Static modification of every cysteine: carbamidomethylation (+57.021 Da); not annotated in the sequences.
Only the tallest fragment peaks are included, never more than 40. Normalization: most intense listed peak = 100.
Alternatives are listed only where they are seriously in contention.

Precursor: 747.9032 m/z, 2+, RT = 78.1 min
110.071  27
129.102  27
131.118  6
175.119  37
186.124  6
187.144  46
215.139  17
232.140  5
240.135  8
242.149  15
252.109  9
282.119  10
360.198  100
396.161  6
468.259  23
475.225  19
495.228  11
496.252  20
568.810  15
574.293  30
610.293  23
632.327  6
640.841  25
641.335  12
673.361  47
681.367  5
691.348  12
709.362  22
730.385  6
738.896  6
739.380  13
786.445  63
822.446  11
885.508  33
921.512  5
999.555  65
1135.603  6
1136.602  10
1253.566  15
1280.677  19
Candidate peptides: {"TLSGHNVLVVDGQR": "99%"}
PTMs: none
Chemical formula: C63H107N21O21
Calculated mass: 1493.7950 Da
Precursor mass error: -2.1 ppm
Intensity explained: 84%
Bonds covered: 10 of 13
Neutral mass: 1493.792 Da
Assigned peaks: y3 (360.198); y9 (999.555); y7 (786.445); y6 (673.361); a2 (187.144); y1 (175.119); y8 (885.508); y5 (574.293); imm(H) (110.071); y12^2 (640.841); a5 (468.259); b6 (610.293); b7 (709.362); b5 (496.252); y12 (1280.677); y4 (475.225); b2 (215.139); y10^2 (568.810); b7-H2O (691.348); b8 (822.446); internal SGH (282.119); internal HN (252.109); internal SGHN (396.161); y12-NH3^2 (632.327); parent-H2O^2 (738.896); b11 (1135.603); b9 (921.512); a7 (681.367)

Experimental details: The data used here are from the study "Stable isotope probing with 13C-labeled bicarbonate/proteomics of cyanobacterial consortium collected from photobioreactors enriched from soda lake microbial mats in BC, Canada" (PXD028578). The sample: organism: cyanobacterial consortium (Candidatus Phormidium alkaliphilum with heterotrophic bacteria); material: cell pellet; treatment: 13C-bicarbonate (2% 13C); setting: stirred photobioreactor, 16:8 h light:dark. Proteolytic enzyme: trypsin. These are HCD spectra acquired on Q Exactive.